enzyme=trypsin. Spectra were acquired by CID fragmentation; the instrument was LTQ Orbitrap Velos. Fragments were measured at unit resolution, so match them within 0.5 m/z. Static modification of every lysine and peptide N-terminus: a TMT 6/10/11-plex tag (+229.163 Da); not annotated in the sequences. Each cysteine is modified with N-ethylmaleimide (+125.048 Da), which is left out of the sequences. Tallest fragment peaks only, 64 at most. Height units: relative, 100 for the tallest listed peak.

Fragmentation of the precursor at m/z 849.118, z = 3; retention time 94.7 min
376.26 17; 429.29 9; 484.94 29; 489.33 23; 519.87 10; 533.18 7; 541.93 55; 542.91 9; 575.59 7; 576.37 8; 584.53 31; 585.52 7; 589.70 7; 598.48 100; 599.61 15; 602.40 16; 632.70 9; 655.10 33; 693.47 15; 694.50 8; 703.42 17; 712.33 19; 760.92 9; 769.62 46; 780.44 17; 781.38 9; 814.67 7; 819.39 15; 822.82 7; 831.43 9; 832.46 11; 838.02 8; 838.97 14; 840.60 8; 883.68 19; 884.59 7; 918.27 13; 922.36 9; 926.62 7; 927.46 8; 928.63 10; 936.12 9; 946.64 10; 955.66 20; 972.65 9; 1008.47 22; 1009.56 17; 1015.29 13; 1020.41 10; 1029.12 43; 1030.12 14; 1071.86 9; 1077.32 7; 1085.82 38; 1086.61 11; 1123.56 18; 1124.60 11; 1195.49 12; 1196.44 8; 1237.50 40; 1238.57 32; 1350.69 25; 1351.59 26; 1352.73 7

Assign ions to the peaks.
[(376.26, "y1"), (489.33, "y2"), (693.47, "y4"), (780.44, "y5"), (1008.47, "y6"), (1123.56, "y7"), (1237.50, "y8"), (1350.69, "y9"), (922.36, "y13++"), (972.65, "y14++"), (602.40, "b4"), (703.42, "b5"), (840.60, "b6"), (484.94, "b7++"), (541.93, "b8++"), (598.48, "b9++"), (655.10, "b10++"), (769.62, "b12++"), (883.68, "b13++"), (955.66, "b15++"), (1085.82, "b17++"), (946.64, "b15-H2O++"), (1029.12, "b16++ or y15++"), (694.50, "y4 iso1"), (781.38, "y5 iso1"), (1009.56, "y6 iso1"), (1124.60, "y7 iso1"), (1238.57, "y8 iso1"), (1351.59, "y9 iso1")]

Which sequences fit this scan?
- GAMITHQNIINDCSGFIK: almost certain

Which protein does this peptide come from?
Long-chain-fatty-acid--CoA ligase 1 (Acsl1, P41216), residues 286 to 303.

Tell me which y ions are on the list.
y1, y2, y4, y5, y6, y7, y8, y9, y13 and y14.

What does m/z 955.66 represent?
It is b15++ at m/z 955.66: the first 15 residues (GAMITHQNIINDCSG), charge 2+.

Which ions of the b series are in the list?
b4, b5, b6, b7, b8, b9, b10, b12, b13, b15 and b17.